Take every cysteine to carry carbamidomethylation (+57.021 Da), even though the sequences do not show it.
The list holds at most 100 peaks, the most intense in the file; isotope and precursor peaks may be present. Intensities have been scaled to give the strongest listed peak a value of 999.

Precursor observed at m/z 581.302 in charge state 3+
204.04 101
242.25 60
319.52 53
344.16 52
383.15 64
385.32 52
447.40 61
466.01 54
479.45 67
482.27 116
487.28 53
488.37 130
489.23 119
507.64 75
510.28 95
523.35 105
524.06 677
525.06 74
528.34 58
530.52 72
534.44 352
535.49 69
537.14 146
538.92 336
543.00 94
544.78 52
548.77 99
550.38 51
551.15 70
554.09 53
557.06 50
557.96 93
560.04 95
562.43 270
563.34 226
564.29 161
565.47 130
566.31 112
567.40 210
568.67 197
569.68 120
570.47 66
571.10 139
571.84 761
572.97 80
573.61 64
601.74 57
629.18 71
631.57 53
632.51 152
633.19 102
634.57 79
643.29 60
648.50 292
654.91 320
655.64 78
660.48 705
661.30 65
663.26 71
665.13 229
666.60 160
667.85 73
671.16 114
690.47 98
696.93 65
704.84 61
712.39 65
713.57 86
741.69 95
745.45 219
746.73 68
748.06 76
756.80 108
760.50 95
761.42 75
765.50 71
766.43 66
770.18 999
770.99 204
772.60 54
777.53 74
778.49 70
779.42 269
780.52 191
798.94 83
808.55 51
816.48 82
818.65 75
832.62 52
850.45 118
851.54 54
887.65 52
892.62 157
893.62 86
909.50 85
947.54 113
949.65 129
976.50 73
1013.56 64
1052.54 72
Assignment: (-nh3)-QGIREVILCKDQDGK
Probability: 99%
Calculated monoisotopic mass: 1740.8829 Da; Backbone bonds with an ion: 8 of 14; From protein: Syntenin-1 (Sdcbp, O08992); Position in protein: 111-125; Organism: Mus musculus; Order not shown by the fragments: Q1-E5, Q12-D13, G14-K15
Matched peaks:
204.04,y2 +GK
447.40,y4 +QD
562.43,y5 +D
690.47,y6 +K
850.45,y7 +C
538.92,y9^2 +IL
567.40,b5
666.60,b6 +V
779.42,b7 +I
892.62,b8 +L
1052.54,b9 +C
770.18,b13^2
550.38,b5-NH3
648.50,b11^2 or b6-H2O
851.54,y7 13C
893.62,b8 13C

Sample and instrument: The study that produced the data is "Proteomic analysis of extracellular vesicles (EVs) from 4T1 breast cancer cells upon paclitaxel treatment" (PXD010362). The sample material stems from Mus musculus. The sample: strain: 4T1; material: extracellular vesicles; treatment: paclitaxel; time: 72 h; medium: EV-depleted medium with 5% FBS. MS instrument: LTQ Orbitrap Elite. MS2 resolution: low (0.5 m/z tolerance).